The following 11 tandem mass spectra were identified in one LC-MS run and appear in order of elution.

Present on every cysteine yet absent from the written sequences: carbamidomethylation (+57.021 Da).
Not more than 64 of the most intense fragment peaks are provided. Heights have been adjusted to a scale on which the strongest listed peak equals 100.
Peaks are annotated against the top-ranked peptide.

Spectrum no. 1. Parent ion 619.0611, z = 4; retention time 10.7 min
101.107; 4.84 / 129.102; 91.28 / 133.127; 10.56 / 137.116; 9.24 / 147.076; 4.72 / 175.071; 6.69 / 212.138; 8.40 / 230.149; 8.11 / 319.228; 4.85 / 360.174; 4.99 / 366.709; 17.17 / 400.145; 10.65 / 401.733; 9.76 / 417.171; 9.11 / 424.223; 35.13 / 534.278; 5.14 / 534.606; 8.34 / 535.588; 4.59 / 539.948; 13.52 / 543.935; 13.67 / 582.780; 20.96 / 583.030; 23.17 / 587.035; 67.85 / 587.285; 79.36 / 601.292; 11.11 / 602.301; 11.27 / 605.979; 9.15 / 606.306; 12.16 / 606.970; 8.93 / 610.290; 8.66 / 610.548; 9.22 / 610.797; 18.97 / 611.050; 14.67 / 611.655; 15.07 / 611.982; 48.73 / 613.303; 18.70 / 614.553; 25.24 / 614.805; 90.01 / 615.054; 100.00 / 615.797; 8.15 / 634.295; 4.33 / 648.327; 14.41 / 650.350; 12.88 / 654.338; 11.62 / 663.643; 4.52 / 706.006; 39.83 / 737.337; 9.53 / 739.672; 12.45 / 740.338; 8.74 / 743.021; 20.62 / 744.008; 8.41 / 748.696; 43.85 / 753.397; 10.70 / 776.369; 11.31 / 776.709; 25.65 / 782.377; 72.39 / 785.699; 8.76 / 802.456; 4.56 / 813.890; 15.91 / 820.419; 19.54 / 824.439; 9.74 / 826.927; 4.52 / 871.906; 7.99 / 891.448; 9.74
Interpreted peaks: y6 2+ 366.709; y7 2+ 424.223; y13 3+ 534.278; y18 3+ 706.006; y19 3+ 748.696; y20 3+ 782.377; y20 4+ 587.035; b2 230.149; b14 2+ 813.890; b20 3+ 776.369; y1-H2O 129.102; b2-H2O 212.138; a1 101.107; prec-H2O 4+ 614.553; prec-NH3 4+ 614.805; y20 4+ isotope 587.285; prec-NH3 4+ isotope 615.054; b20 3+ isotope 776.709
Rank 1: KTQSNNAENKRPEEDRESGRK
Reliability: fairly high
Precursor error: +3.5 ppm | Share of listed intensity explained: 58% | Taxon: Homo sapiens | Order not fixed by the main ion series: S4-E8, N9-E14, R16-R20

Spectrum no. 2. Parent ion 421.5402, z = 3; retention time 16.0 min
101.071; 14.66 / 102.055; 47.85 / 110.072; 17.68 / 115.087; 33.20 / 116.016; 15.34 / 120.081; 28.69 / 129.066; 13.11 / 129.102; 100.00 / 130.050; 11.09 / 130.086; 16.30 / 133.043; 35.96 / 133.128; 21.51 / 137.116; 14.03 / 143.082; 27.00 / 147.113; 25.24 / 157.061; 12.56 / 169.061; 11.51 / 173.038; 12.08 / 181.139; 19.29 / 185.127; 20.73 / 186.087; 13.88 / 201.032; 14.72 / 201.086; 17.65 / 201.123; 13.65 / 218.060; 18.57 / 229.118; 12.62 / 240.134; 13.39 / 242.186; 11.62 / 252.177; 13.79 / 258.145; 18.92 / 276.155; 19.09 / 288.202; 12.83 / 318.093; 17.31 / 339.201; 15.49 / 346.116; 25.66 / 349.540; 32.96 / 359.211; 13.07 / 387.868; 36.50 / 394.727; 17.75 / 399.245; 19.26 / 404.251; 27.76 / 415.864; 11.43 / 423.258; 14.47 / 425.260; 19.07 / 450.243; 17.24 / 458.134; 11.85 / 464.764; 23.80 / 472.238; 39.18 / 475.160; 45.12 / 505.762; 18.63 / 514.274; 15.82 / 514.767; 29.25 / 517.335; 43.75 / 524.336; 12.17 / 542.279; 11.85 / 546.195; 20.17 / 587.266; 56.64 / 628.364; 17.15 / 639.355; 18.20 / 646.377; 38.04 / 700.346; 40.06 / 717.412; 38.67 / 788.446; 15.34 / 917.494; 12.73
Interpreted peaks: y1 147.113; y2 276.155; y3 404.251; y4 517.335; y5 646.377; y6 717.412; y6 2+ 359.211; y7 788.446; y7 2+ 394.727; y8 917.494; b2 218.060; b3 346.116; b4 475.160; b5 546.195; y1-H2O 129.102; y1-NH3 130.086; y2-H2O 258.145; y5-H2O 628.364; y8-H2O 2+ 450.243; y9-H2O 2+ 514.274; y9-NH3 2+ 514.767; b4-NH3 458.134; a1 133.043; prec-NH3 3+ 415.864; immonium Q 101.071; immonium E 102.055
Rank 1: CGQEAAELKEK
Reliability: high
Precursor error: +1.2 ppm | Share of listed intensity explained: 48% | Taxon: Homo sapiens | Order not fixed by the main ion series: C1-G2

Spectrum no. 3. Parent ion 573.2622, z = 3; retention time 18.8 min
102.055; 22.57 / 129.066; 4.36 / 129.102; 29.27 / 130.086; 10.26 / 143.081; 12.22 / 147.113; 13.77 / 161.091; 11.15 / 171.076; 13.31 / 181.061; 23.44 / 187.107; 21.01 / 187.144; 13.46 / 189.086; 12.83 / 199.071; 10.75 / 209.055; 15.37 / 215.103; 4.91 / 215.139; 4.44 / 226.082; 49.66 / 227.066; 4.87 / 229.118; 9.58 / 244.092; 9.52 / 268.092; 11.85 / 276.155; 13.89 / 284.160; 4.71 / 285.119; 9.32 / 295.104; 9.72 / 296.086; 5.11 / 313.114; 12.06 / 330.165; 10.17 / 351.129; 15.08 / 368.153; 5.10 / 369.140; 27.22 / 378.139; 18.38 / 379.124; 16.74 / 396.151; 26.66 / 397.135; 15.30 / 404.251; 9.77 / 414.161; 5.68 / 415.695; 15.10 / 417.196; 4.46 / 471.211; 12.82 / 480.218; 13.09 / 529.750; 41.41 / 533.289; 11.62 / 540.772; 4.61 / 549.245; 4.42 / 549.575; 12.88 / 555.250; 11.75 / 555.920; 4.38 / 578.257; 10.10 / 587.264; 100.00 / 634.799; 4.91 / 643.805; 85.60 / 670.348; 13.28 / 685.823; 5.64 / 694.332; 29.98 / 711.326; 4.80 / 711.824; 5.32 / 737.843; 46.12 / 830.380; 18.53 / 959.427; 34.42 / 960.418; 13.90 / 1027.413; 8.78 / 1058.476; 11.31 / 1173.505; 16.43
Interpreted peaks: y1 147.113; y2 276.155; y3 404.251; y4 533.289; y5 670.348; y6 830.380; y6 2+ 415.695; y7 959.427; y7 2+ 480.218; y8 2+ 529.750; y9 1173.505; y9 2+ 587.264; y10 2+ 643.805; y11 2+ 694.332; y12 2+ 737.843; b2 244.092; y1-H2O 129.102; y1-NH3 130.086; y7-H2O 2+ 471.211; y9-H2O 2+ 578.257; y10-H2O 2+ 634.799; y11-NH3 2+ 685.823; b2-H2O 226.082; b2-NH3 227.066; b3-H2O 313.114; b4-H2O 414.161; a1 102.055; int(ST-CO) 161.091; int(ST-H2O) 171.076; int(DV-CO) 187.107; int(TL-CO) 187.144; int(ST) 189.086; int(DV) 215.103; int(TL) 215.139; int(LD) 229.118; int(TLD) 330.165; int(STLD) 417.196
Rank 1: ENSTLDVECHEKEK
Reliability: high
Precursor error: +1.3 ppm | Share of listed intensity explained: 70% | Taxon: Homo sapiens | Order not fixed by the main ion series: E1-N2

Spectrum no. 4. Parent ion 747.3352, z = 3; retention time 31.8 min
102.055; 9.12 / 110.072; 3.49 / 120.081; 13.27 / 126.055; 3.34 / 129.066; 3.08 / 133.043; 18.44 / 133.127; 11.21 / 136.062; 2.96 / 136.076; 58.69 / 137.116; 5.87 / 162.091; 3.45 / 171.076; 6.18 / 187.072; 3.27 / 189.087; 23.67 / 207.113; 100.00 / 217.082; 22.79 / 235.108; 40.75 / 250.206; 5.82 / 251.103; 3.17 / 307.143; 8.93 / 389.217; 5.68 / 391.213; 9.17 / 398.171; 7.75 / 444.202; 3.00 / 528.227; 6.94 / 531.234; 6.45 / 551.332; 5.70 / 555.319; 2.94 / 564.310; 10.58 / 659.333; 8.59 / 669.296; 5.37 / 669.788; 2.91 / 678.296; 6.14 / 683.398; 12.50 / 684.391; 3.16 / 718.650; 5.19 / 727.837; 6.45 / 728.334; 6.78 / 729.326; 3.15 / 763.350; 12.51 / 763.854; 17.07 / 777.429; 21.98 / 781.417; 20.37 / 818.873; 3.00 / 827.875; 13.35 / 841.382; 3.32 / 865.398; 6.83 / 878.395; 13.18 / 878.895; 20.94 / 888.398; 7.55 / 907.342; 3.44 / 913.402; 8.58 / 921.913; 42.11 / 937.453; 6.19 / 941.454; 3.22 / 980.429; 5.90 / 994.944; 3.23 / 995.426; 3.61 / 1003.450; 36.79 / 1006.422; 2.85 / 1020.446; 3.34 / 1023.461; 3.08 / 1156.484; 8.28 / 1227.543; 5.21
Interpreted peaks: y2 307.143; y3 444.202; y4 531.234; y5 659.333; y7 888.398; y9 1156.484; y10 1227.543; y11 2+ 678.296; y12 2+ 727.837; y13 2+ 763.350; y14 2+ 827.875; y15 2+ 878.395; y16 2+ 921.913; y17 2+ 1003.450; b2 235.108; b3 398.171; y11-H2O 2+ 669.296; y11-NH3 2+ 669.788; y14-H2O 2+ 818.873; y16-NH3 2+ 913.402; y17-NH3 2+ 994.944; a2 207.113; int(ST-H2O) 171.076; int(ST) 189.087; int(YS) 251.103; immonium E 102.055; immonium H 110.072; immonium F 120.081; immonium C(cam) 133.043; immonium Y 136.076; y12 2+ isotope 728.334; y13 2+ isotope 763.854; y15 2+ isotope 878.895
Rank 1: SFYSTEAVQAHMNDKSHCK
Reliability: high
Precursor error: +2.3 ppm | Share of listed intensity explained: 72% | Taxon: Homo sapiens | Order not fixed by the main ion series: S1-F2, H11-M12, N13-D14, C18-K19

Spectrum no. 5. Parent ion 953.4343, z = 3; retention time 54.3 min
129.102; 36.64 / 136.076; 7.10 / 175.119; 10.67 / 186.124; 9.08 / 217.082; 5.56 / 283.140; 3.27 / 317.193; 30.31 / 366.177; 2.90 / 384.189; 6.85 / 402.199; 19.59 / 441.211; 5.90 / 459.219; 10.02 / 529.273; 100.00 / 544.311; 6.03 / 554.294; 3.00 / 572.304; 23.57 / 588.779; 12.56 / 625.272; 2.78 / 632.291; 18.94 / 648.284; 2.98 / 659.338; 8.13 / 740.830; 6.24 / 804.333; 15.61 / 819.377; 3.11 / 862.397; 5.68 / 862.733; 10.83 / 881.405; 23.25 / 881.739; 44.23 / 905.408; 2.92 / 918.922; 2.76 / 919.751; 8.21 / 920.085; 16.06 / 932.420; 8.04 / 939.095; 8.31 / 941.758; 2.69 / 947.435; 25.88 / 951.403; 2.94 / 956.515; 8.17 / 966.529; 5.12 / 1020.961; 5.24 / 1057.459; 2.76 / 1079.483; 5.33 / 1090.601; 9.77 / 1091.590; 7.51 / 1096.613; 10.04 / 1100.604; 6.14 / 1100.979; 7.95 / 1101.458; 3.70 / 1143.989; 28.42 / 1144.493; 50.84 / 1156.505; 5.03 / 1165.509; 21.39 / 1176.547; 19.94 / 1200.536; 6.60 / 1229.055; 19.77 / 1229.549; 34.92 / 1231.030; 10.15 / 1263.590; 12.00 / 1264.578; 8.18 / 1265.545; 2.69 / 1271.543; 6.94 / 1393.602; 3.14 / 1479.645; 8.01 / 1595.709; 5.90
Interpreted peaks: y1 175.119; y3 317.193; y5 529.273; y7 804.333; y8 932.420; y9 1079.483; y10 1176.547; y10 2+ 588.779; y11 1263.590; y11 2+ 632.291; y13 1479.645; y20 2+ 1143.989; y21 2+ 1200.536; y22 2+ 1229.055; y23 3+ 862.397; y25 3+ 919.751; b2 217.082; b4 402.199; b5 459.219; b6 572.304; b7 659.338; b8 819.377; b11 1165.509; b15 1595.709; b23 2+ 1271.543; b4-H2O 384.189; b5-H2O 441.211; b6-H2O 554.294; b12-NH3 2+ 625.272; b17-H2O 2+ 881.405; b21-H2O 2+ 1156.505; a6 544.311; prec-H2O 3+ 947.435; int(GK) 186.124; int(PFKCD) 648.284; y23 3+ isotope 862.733; y25 3+ isotope 920.085; y20 2+ isotope 1144.493; y22 2+ isotope 1229.549
Rank 1: TN(deam)GKGISCMNTTLSESPFKCDPDAAR
Reliability: high
Precursor error: +4.5 ppm | Share of listed intensity explained: 75% | Taxon: Homo sapiens | Order not fixed by the main ion series: M9-T11, T12-L13, S14-E15, C20-D21, P22-D23

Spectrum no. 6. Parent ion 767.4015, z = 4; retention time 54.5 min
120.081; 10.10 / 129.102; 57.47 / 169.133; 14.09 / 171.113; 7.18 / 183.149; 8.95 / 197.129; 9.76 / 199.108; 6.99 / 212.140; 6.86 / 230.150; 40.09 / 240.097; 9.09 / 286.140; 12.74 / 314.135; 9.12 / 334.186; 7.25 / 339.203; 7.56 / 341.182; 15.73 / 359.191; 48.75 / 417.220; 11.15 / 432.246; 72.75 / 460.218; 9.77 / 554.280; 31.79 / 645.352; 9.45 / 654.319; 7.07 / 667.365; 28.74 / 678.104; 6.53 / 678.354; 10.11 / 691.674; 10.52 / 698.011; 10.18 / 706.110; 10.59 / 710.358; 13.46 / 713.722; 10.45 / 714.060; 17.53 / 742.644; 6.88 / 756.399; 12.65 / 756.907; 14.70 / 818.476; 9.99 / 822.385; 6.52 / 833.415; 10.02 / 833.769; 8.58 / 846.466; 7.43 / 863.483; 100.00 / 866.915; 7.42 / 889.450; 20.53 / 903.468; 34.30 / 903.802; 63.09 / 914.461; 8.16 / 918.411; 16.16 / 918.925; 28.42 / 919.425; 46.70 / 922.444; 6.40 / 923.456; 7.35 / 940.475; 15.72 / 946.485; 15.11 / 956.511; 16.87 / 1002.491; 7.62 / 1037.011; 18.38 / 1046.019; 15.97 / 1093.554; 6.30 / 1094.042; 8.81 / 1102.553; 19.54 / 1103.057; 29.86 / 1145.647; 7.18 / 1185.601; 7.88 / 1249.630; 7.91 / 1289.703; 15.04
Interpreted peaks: y3 417.220; y4 554.280; y5 667.365; y5 2+ 334.186; y7 863.483; y7 2+ 432.246; y11 1289.703; y11 2+ 645.352; y20 2+ 1185.601; y21 2+ 1249.630; y21 3+ 833.415; y23 3+ 903.468; y24 3+ 946.485; b2 230.150; b3 359.191; b15 2+ 889.450; b17 2+ 1002.491; b18 2+ 1046.019; b19 2+ 1102.553; y7-NH3 846.466; b2-H2O 212.140; b3-H2O 341.182; b18-H2O 2+ 1037.011; b19-H2O 2+ 1093.554; b19-NH3 2+ 1094.042; int(PV-CO) 169.133; int(PV) 197.129; int(PES) 314.135; int(PIQ) 339.203; y23 3+ isotope 903.802; b19 2+ isotope 1103.057
Rank 1: TKEPIQMDAEHREVLPESLPVLHNQR
Reliability: fairly high
Precursor error: +1.7 ppm | Share of listed intensity explained: 62% | Taxon: Homo sapiens | Order not fixed by the main ion series: T1-K2, P4-I5, M7-L15, P16-E17, P20-V21, N24-R26

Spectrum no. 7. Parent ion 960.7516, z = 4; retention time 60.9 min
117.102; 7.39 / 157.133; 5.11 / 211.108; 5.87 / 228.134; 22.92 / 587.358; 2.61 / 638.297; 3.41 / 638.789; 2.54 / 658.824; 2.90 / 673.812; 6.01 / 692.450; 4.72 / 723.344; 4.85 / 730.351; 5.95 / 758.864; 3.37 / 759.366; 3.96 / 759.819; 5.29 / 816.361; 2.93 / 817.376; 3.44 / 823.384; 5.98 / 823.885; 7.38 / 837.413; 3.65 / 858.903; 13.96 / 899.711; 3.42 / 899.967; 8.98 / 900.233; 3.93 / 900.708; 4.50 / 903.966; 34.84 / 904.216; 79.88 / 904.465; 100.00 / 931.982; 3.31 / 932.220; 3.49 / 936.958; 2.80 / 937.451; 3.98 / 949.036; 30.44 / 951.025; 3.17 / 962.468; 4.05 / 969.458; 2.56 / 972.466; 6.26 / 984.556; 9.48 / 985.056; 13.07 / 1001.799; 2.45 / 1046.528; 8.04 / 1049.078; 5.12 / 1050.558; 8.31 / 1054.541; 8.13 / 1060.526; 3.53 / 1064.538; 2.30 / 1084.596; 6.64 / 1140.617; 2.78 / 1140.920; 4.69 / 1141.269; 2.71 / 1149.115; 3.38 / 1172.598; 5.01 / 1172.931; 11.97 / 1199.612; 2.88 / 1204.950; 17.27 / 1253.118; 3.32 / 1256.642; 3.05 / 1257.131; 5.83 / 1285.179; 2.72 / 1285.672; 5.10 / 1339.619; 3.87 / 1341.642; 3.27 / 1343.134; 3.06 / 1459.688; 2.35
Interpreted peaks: y6 692.450; y10 2+ 587.358; y19 2+ 949.036; y20 2+ 984.556; y21 2+ 1049.078; y22 2+ 1084.596; y23 2+ 1149.115; y25 2+ 1256.642; y26 2+ 1285.179; y35 3+ 1172.598; y36 3+ 1204.950; y36 4+ 903.966; b2 228.134; b18 2+ 936.958; b19 2+ 972.466; y23-NH3 2+ 1140.617; b2-NH3 211.108; b10-NH3 1046.528; y36 4+ isotope 904.216; y36 4+ 2nd isotope 904.465; y20 2+ isotope 985.056; y35 3+ isotope 1172.931; y26 2+ isotope 1285.672
Rank 1: VQPPGPVKEMAHGSQEAEAPGAVAGAAEVPREPPILPR
Reliability: fairly high
Precursor error: -0.4 ppm | Share of listed intensity explained: 67% | Taxon: Homo sapiens | Order not fixed by the main ion series: V1-Q2, P4-H12, S14-Q15, P20-E28, V29-E32, P33-R38

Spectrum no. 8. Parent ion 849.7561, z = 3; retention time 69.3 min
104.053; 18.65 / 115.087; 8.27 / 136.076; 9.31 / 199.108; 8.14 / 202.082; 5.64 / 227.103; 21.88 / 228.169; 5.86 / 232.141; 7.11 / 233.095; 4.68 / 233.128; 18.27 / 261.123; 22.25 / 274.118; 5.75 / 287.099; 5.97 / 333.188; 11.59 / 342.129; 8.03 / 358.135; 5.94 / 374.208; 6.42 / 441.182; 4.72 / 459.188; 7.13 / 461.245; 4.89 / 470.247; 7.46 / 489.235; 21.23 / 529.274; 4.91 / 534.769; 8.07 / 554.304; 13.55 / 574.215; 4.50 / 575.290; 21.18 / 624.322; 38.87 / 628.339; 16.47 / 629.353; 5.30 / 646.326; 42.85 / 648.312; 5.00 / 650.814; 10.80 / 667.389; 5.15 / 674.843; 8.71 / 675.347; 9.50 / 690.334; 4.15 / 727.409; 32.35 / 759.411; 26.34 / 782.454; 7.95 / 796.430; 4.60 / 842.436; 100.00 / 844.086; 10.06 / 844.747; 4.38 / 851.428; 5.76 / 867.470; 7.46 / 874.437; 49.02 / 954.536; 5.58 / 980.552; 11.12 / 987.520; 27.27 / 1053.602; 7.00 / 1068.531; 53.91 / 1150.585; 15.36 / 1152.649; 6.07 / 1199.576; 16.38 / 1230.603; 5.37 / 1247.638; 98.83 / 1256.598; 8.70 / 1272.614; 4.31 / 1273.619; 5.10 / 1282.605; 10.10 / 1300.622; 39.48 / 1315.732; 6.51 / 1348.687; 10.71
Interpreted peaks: y2 232.141; y3 333.188; y4 461.245; y5 575.290; y6 646.326; y7 759.411; y8 874.437; y9 987.520; y10 1150.585; y11 1247.638; y11 2+ 624.322; y12 1348.687; y12 2+ 674.843; b5 529.274; b6 628.339; b7 727.409; b8 842.436; b9 2+ 470.247; b10 1068.531; b10 2+ 534.769; b11 1199.576; b12 1300.622; b12 2+ 650.814; y11-NH3 1230.603; b12-H2O 1282.605; b13-H2O 2+ 690.334; prec-NH3 3+ 844.086; int(TP) 199.108; int(PE) 227.103; int(MT) 233.095; int(PY-CO) 233.128; int(PY) 261.123; int(DPE) 342.129; int(PYL) 374.208; int(PEMT) 459.188; int(PYLD) 489.235; immonium M 104.053; immonium Y 136.076; y12 2+ isotope 675.347
Rank 1: RAAETVVDPEMTPYLDIANQTGR
Reliability: high
Precursor error: +1.2 ppm | Share of listed intensity explained: 84% | Taxon: Homo sapiens | Order not fixed by the main ion series: R1-T5, G22-R23

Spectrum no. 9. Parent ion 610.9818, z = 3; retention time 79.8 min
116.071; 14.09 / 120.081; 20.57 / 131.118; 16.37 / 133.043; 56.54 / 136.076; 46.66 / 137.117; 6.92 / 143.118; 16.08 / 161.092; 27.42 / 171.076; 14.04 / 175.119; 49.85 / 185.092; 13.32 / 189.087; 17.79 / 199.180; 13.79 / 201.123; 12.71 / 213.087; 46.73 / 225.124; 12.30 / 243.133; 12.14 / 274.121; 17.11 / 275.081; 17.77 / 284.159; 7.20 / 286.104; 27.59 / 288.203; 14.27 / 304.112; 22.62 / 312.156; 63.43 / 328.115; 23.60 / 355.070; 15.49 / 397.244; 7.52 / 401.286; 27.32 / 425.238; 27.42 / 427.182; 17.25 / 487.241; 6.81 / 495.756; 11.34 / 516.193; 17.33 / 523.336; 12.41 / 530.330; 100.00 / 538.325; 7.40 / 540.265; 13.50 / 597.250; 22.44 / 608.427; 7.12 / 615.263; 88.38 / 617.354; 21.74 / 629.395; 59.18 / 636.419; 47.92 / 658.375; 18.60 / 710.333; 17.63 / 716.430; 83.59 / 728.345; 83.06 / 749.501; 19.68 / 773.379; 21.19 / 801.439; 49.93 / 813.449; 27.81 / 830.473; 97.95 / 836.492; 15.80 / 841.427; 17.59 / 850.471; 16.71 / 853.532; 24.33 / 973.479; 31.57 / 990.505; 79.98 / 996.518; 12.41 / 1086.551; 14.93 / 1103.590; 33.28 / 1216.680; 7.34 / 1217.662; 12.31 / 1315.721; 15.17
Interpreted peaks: y1 175.119; y2 288.203; y3 401.286; y4 530.330; y5 629.395; y6 716.430; y7 830.473; y8 990.505; y8 2+ 495.756; y9 1103.590; y10 1216.680; y11 2+ 658.375; b2 189.087; b3 304.112; b5 516.193; b6 615.263; b7 728.345; b8 841.427; y7-NH3 813.449; y8-NH3 973.479; y8-NH3 2+ 487.241; b2-H2O 171.076; b3-H2O 286.104; b6-H2O 597.250; b7-H2O 710.333; a2 161.092; int(DP-CO) 185.092; int(DP) 213.087; int(EL-H2O) 225.124; int(EL) 243.133; int(LC) 274.121; int(CN) 275.081; int(PDV) 312.156; int(DPD) 328.115; int(PDVI) 425.238; int(DPDV) 427.182; int(PDVIL) 538.325; immonium C(cam) 133.043
Rank 1: TSDPDVILCNSVELIR
Reliability: high
Precursor error: +2.3 ppm | Share of listed intensity explained: 73% | Taxon: Homo sapiens | Order not fixed by the main ion series: T1-S2, P4-D5

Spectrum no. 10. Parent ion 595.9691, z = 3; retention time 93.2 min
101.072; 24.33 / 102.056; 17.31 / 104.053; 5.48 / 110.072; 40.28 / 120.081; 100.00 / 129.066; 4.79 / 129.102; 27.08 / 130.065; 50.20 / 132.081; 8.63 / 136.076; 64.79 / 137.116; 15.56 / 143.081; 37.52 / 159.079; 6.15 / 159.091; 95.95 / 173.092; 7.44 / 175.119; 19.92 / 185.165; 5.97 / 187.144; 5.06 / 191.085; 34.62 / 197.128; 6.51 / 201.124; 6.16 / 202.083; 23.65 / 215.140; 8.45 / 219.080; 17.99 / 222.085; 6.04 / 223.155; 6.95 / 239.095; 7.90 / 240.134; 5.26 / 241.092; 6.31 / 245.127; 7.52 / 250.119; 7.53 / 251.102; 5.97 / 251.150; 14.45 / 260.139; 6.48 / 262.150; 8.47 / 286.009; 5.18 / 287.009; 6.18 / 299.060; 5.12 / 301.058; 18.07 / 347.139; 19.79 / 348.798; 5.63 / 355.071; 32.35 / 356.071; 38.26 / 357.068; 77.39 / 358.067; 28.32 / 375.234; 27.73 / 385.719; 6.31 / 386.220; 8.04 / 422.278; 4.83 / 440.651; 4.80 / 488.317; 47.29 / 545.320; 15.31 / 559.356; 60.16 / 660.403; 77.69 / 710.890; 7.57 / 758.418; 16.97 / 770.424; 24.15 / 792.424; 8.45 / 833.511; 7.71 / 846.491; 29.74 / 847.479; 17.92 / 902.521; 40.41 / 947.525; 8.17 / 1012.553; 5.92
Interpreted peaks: y1 175.119; y2 262.150; y3 375.234; y4 488.317; y5 559.356; y6 660.403; y7 846.491; y8 947.525; b2 219.080; b3 347.139; y2-NH3 245.127; a2 191.085; immonium Q 101.072; immonium M 104.053; immonium Y 136.076; immonium W 159.091
Rank 1: SMQLDYTTWTALLSR
Reliability: high
Precursor error: +4.9 ppm | Share of listed intensity explained: 40% | Taxon: Homo sapiens | Order not fixed by the main ion series: S1-M2, L4-T7

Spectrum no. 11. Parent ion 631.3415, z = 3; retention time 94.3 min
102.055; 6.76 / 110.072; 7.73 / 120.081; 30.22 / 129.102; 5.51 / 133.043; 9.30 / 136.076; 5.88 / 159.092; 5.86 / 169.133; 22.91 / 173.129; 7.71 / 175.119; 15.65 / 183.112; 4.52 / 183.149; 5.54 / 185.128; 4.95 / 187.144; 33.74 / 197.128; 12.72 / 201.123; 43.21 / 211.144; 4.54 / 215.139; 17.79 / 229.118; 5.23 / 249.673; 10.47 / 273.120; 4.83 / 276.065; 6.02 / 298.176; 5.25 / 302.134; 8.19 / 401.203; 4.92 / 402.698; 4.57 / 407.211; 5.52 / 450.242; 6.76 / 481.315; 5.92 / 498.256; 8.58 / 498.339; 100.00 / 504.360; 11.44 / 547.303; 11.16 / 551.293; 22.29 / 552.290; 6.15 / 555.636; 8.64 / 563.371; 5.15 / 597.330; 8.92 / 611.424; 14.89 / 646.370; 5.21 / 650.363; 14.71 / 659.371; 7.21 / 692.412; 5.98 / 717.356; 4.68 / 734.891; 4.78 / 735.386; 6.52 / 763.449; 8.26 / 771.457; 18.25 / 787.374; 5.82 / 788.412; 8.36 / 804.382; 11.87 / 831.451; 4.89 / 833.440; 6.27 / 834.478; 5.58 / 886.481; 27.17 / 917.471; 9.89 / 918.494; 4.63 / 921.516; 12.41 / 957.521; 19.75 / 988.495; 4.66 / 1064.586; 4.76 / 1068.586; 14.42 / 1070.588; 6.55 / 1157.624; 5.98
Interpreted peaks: y1 175.119; y4 498.339; y4 2+ 249.673; y5 611.424; y6 771.457; y7 886.481; y8 957.521; y10 1157.624; b2 215.139; y4-NH3 481.315; b2-H2O 197.128; b3-H2O 298.176; b7-H2O 717.356; b8-H2O 804.382; b9-H2O 917.471; a2 187.144; int(SL-CO) 173.129; int(SL-H2O) 183.112; int(IP-CO) 183.149; int(LA) 185.128; int(SL) 201.123; int(IP) 211.144; int(TGN) 273.120; int(DC) 276.065; immonium F 120.081; immonium C(cam) 133.043
Rank 1: TLTGNTFSLADCIPLLR
Reliability: fairly high
Precursor error: +8.1 ppm | Share of listed intensity explained: 59% | Taxon: Homo sapiens | Order not fixed by the main ion series: T1-L2, T3-F7, S8-L9, P14-L16

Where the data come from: The sample originates from Homo sapiens. The sample: extract: whole proteome; method: triplex SILAC (light/medium/heavy), basic reversed-phase fractionation, Q Exactive; silac mix: light lenalidomide 1 uM, medium lenalidomide 10 uM, heavy DMSO; fraction: 04. The sample was digested using trypsin. Fragmentation was carried out by HCD.